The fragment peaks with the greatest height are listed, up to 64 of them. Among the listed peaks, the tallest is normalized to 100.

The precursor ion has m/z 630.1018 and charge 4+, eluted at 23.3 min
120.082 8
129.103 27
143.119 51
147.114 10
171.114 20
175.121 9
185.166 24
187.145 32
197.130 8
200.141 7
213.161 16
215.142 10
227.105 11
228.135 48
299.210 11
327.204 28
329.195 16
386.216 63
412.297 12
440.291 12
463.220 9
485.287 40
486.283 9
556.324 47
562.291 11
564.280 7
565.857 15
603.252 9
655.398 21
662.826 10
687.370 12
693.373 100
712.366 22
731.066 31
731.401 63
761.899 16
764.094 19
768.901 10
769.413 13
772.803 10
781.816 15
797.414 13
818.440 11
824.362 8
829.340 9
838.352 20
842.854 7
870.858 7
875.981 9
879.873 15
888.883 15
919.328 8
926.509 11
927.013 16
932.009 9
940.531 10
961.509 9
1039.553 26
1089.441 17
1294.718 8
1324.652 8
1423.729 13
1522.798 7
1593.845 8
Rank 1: GGIVLPETAKEKPQEGEVVAVGPGR
Reliability: 0.99
Molecular formula: C110H185N31O36
Theoretical neutral mass: 2516.3599 Da
Error: +7.2 ppm
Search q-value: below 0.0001
Precursor neutral mass: 2516.378 Da
Interpreted peaks:
120.082 8 unknown
129.103 27 unknown
143.119 51 internal GI-CO
147.114 10 unknown
171.114 20 internal GI
175.121 9 y1
185.166 24 internal IV-CO
187.145 32 unknown
197.130 8 unknown
200.141 7 a3
213.161 16 internal IV
215.142 10 unknown
227.105 11 internal PE
228.135 48 b3
299.210 11 a4
327.204 28 b4
329.195 16 y3
386.216 63 y4
412.297 12 a5
440.291 12 b5
463.220 9 unknown
485.287 40 y5
486.283 9 unknown
556.324 47 y6
562.291 11 unknown
564.280 7 unknown
565.857 15 unknown
603.252 9 unknown
655.398 21 y7
662.826 10 unknown
687.370 12 unknown
693.373 100 y20³⁺
712.366 22 unknown
731.066 31 y21³⁺
731.401 63 y21³⁺ 13C
761.899 16 unknown
764.094 19 y22³⁺
768.901 10 unknown
769.413 13 unknown
772.803 10 unknown
781.816 15 unknown
797.414 13 unknown
818.440 11 unknown
824.362 8 unknown
829.340 9 unknown
838.352 20 unknown
842.854 7 unknown
870.858 7 unknown
875.981 9 y17²⁺
879.873 15 unknown
888.883 15 unknown
919.328 8 unknown
926.509 11 y18²⁺
927.013 16 y18²⁺ 13C
932.009 9 b18²⁺
940.531 10 y10
961.509 9 unknown
1039.553 26 y20²⁺
1089.441 17 unknown
1294.718 8 unknown
1324.652 8 unknown
1423.729 13 unknown
1522.798 7 unknown
1593.845 8 unknown

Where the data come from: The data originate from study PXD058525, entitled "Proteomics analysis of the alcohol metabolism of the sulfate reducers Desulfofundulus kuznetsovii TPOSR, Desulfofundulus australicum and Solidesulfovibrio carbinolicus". Sample conditions: material: cells; genotype: wild type; treatment: electron donor: methanol; dose: 20 mM; medium: sulfate basal medium with cobalt and vitamin B12; time: mid-exponential phase. Proteins were cut into peptides with trypsin. How were the spectra acquired? On Orbitrap Exploris 480, using HCD.